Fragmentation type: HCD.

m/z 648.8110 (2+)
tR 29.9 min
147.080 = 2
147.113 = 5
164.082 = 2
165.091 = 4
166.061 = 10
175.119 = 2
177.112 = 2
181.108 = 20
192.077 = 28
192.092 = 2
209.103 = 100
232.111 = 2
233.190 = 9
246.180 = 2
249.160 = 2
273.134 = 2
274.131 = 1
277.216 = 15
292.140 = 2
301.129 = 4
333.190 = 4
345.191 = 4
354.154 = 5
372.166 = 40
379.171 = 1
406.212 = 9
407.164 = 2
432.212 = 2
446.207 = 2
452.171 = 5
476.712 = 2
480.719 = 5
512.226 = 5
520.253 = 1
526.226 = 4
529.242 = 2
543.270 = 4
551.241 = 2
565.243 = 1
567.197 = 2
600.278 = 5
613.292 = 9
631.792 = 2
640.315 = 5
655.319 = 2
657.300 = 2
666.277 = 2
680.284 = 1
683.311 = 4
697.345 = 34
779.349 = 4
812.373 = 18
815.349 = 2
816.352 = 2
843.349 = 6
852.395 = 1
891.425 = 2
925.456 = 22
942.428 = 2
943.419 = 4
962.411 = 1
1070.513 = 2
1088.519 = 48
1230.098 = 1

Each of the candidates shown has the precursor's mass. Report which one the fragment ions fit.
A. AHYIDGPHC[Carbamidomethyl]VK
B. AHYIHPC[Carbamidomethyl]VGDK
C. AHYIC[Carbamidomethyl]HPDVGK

Select A (AHYIDGPHC[Carbamidomethyl]VK). Number of matched b and y ions: 15 for A, 7 for B and 7 for C.

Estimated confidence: 99%
Fragment assignments: y1 = 147.113, a2 = 181.108, b2 = 209.103, y2 = 246.180, int. HY-CO = 273.134, int. GPH = 292.140, int. HY = 301.129, b3-H2O = 354.154, b3 = 372.166, y3 = 406.212, int. DGPH = 407.164, b8^2+ = 446.207, int. GPHC[Carbamidomethyl] = 452.171, b9^2+ = 526.226, int. HYID = 529.242, y4 = 543.270, b5 = 600.278, y10^2+ = 613.292, b6 = 657.300, y6 = 697.345, y7 = 812.373, y8 = 925.456, y9-H2O = 1070.513, y9 = 1088.519